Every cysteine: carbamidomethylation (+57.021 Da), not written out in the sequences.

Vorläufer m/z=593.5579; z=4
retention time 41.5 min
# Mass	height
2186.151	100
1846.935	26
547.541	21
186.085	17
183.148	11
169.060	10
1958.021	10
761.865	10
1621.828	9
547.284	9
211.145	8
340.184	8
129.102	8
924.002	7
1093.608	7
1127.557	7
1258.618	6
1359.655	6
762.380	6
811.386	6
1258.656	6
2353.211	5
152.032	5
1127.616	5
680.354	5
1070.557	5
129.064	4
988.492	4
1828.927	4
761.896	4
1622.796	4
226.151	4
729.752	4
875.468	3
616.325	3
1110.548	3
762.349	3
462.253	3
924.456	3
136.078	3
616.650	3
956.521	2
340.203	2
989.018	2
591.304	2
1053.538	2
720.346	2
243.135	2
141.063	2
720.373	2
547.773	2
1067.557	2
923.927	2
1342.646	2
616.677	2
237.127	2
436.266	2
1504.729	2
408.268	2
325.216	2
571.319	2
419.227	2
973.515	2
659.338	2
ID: GQPLEPKVYTMGPPREELSSR (0.99)
Precursor mass error: +1.0 ppm
Explained intensity: 68%
Bonds covered: 12 of 20
Neutral mass: 2370.202 Da
Residues whose order the peaks leave open: G1-Q2, P3-L4, M11-G12, P14-R15, E17-R21
Peak labels: {"2186.15": "y19", "1846.94": "y16", "547.54": "y19⁴⁺ iso1", "186.09": "b2", "183.15": "internal PL-CO", "169.06": "b2-NH3", "761.87": "y13²⁺", "1621.83": "y14", "547.28": "y19⁴⁺", "211.15": "internal PL", "340.18": "internal PLE", "1258.62": "y11", "1359.66": "y12", "1070.56": "y9", "988.49": "y17²⁺", "1828.93": "y16-H2O", "875.47": "y15²⁺", "616.33": "y16³⁺", "1110.55": "y10-NH3", "136.08": "immonium Y", "591.30": "y5", "1053.54": "y9-NH3", "720.35": "y6", "243.14": "internal LE", "720.37": "internal PKVYTM", "1342.65": "y12-NH3", "1504.73": "y13-H2O", "973.52": "y8", "659.34": "y17³⁺"}

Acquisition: Proteins were proteolysed with trypsin.